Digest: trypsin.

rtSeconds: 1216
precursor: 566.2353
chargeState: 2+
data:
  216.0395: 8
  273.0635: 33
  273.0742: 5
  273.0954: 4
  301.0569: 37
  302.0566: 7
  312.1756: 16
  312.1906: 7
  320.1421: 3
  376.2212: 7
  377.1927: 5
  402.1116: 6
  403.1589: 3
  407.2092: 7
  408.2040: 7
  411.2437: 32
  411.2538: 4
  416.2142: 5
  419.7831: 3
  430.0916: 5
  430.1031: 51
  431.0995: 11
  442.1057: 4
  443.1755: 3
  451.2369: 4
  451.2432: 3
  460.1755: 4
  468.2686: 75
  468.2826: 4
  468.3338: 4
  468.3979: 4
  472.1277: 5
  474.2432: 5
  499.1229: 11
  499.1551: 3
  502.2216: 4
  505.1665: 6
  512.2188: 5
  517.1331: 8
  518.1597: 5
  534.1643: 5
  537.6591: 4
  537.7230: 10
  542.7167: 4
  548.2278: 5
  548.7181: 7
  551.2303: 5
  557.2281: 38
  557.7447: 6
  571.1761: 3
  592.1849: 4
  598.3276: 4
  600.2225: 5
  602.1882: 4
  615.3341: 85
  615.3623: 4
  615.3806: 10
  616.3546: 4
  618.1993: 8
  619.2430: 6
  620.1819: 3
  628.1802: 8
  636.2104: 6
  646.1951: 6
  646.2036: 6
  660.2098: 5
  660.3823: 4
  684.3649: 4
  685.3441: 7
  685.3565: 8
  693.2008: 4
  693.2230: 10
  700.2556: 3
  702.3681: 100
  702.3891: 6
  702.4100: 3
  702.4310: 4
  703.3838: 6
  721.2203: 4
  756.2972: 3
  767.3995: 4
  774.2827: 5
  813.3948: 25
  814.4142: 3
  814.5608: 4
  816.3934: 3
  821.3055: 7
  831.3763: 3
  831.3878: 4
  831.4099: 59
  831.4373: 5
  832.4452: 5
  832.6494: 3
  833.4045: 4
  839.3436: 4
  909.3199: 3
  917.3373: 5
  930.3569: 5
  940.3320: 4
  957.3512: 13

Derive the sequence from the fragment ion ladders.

The 2+ precursor at m/z 566.2353 corresponds to a neutral mass of 1130.456 Da.

The y series goes from the C-terminus, and its starting value is water plus a proton (19.018):
y2 312.1756: +293.1578 = a gap that fits H + R (order open)
y3 411.2437: +99.0681 = V
y4 468.2686: +57.0249 = G
y5 615.3341: +147.0655 = F
y6 702.3681: +87.0340 = S
y7 831.4099: +129.0418 = E
The gap from the last y ion to the whole peptide (MH+) is 300.05, which corresponds to an unassigned stretch

Starting from a proton (1.007), the b series reads from the N-terminus:
b ion 301.0569: +300.0496 = an unassigned stretch
b ion 430.1031: +129.0462 = E
b ion 517.1331: +87.0300 = S
b ion 721.2203: +204.0872 = a gap that fits F + G (order open)
b ion 957.3512: +236.1309 = a gap that fits H + V (order open)
End of the b ladder to MH+ - H2O: 156.10 = R

From b 957.3512, y 312.1756 and the neutral mass: 137.06 = H

Sequence with mass gaps: [300.0496 Da]ESFGVHR.

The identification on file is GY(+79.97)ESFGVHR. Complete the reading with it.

GY(+79.97) weighs 300.051, for the gap of 300.0496.
Whole peptide: calculated 1130.455 Da, measured 1130.456.

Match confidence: 0.99
Matched peaks:
702.3681 → y6+
615.3341 → y5+
468.2686 → y4+
831.4099 → y7+
430.1031 → b3+
557.2281 → precursor-H2O++
301.0569 → b2+
273.0635 → a2+
411.2437 → y3+
813.3948 → y7-H2O+
312.1756 → y2+
957.3512 → b8+
499.1229 → b4-H2O+
537.7230 → y8++
693.2230 → a6+
216.0395 → immonium Y(ph)
517.1331 → b4+
407.2092 → y7-H2O++
685.3441 → y6-NH3+
646.1951 → b5-H2O+
402.1116 → a3+
416.2142 → y7++
721.2203 → b6+
684.3649 → y6-H2O+
451.2432 → y4-NH3+